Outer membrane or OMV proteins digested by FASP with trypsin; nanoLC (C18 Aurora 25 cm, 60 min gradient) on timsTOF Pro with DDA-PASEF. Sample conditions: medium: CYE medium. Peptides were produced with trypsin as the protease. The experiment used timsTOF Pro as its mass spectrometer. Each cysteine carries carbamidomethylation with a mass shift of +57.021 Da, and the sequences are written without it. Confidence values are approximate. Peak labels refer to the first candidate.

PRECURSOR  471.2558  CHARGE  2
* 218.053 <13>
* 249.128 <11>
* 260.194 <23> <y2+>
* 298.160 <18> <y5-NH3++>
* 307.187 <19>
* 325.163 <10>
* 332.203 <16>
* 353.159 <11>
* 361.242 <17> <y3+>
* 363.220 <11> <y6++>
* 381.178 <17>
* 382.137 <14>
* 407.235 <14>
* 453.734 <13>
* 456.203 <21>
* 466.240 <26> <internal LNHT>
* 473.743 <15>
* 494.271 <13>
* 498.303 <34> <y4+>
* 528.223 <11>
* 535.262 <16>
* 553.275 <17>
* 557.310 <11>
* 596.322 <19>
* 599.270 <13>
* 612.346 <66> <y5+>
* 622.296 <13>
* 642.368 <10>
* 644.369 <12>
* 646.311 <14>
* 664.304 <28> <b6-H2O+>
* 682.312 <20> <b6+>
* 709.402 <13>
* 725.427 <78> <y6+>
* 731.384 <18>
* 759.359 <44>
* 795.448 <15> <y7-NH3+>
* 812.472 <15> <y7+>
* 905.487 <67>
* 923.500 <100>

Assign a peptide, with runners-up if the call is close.
1. ESLNHTLK [99%]

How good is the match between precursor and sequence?
Calculated m/z 471.2562 implies an error of -0.8 ppm.

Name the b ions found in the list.
b6.

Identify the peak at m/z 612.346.
Peak at m/z 612.346, assigned y5+: the last 5 residues (NHTLK), charge 1+.